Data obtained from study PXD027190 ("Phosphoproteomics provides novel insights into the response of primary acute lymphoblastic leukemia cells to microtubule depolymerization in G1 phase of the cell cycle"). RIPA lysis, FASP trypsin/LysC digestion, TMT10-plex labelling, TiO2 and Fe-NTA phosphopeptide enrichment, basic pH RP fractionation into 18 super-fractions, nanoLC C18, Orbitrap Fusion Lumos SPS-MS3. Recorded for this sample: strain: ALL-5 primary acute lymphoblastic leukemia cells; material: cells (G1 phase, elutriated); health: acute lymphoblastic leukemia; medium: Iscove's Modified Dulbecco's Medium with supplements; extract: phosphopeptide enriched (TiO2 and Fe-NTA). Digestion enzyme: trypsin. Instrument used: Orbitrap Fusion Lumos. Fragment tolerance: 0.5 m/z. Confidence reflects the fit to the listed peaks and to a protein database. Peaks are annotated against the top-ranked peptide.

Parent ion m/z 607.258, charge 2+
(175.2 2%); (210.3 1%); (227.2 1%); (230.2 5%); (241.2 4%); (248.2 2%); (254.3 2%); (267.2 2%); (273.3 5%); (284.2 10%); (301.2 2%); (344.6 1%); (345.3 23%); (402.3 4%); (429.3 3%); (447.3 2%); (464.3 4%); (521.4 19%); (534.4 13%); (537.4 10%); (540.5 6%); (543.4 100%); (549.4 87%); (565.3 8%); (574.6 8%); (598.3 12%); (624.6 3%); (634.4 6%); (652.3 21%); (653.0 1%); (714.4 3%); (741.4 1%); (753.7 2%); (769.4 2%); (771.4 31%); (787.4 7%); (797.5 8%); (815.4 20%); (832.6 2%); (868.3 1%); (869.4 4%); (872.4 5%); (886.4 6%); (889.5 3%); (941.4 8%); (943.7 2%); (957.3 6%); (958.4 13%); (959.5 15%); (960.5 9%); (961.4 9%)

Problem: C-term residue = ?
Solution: That is arginine (R).

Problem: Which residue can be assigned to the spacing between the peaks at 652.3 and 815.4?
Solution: The spacing comes out at 163.1. That corresponds to tyrosine (Y), residue mass 163.1.

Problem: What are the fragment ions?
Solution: 869.4 is y7 | 345.3 is b1 | 402.3 is b2 | 565.3 is b3 | 652.3 is b4 | 815.4 is b5 | 872.4 is b6 | 301.2 is y3-H3PO4 | 464.3 is y4-H3PO4 | 714.4 is y6-H3PO4 | 771.4 is y7-H3PO4 | 634.4 is b4-H2O | 797.5 is b5-H2O | 941.4 is b7-H3PO4 | 537.4 is a3 | 787.4 is a5 | 598.3 is p-H2O²⁺

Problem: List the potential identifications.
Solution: [TMT6plex]-DGYSYGS[Phospho]R
Match confidence: 99%

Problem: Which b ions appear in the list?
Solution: b1, b2, b3, b4, b5 and b6.

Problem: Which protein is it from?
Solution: Serine/arginine-rich splicing factor 6 (SRSF6, Q13247), residues 78 to 85.

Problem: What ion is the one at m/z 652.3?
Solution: m/z 652.3 is assigned as b4, that is, the first 4 residues (DGYS), charge 1+.

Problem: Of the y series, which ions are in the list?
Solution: y7.